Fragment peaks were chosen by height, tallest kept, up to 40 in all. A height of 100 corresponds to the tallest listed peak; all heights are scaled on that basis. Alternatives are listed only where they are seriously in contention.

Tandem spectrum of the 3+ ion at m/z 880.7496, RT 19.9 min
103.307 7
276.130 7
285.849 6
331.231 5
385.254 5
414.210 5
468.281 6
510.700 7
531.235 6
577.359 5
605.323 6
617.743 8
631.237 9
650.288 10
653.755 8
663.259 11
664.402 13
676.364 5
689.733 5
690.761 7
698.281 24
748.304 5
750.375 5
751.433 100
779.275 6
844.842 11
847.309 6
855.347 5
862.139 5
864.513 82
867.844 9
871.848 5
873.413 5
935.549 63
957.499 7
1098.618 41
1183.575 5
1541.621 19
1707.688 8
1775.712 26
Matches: {"FQSWTNN[Deamidated]GTNGDAFYAISSFVIAK selected as M+1": "70%", "FQSWTN[Deamidated]NGTNGDAFYAISSFVIAK selected as M+1": "10%"}
Measured neutral mass: 2639.227 Da (M+1 peak)
Ions assigned (best match):
  276.13 b_2
  331.23 y_3
  468.28 y_9++
  531.24 b_4-H2O
  577.36 y_5
  650.29 b_5
  664.40 y_6
  751.43 y_7
  864.51 y_8
  935.55 y_9
  1098.62 y_10
  1541.62 b_14
  1775.71 b_16

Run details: Proteolytic enzyme: trypsin. How were the spectra acquired? On timsTOF Pro, using CID.